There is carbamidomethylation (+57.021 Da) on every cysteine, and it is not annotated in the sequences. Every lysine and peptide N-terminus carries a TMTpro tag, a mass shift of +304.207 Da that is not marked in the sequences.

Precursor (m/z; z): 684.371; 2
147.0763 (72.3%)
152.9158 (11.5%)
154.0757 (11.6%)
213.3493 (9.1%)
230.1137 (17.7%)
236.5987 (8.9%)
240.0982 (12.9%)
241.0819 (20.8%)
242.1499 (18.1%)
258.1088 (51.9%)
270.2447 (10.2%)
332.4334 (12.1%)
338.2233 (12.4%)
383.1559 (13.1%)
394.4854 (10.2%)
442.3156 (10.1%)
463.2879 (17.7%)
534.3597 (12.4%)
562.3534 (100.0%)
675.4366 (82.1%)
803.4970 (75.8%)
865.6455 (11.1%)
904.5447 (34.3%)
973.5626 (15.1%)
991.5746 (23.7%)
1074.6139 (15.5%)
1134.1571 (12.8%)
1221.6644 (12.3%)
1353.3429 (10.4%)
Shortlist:
1. TGVIQTSTEQ 99%
Molecular formula: C51[13C]7H99N13[15N]2O22
Matched intensity: 76%
Bond coverage: 7 of 9
Organism: Mus musculus
Order not fixed by the main ion series: T1-G2, T8-E9
Annotated peaks:
  562.3534 b3+
  675.4366 b4+
  803.4970 b5+
  147.0763 y1+
  258.1088 y2-H2O+
  904.5447 b6+
  991.5746 b7+
  242.1499 int(IQ)
  463.2879 b2+
  230.1137 int(QT)
  1074.6139 b8-H2O+
  973.5626 b7-H2O+
  534.3597 a3+
  1221.6644 b9+

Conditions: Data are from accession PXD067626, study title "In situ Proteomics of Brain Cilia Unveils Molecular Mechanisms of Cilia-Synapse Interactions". Sample origin: Mus musculus. Sample details: extract: streptavidin-enriched biotinylated proteins; fraction: fraction 12. Peptides were generated by digestion with trypsin. Fragment ions were generated by HCD.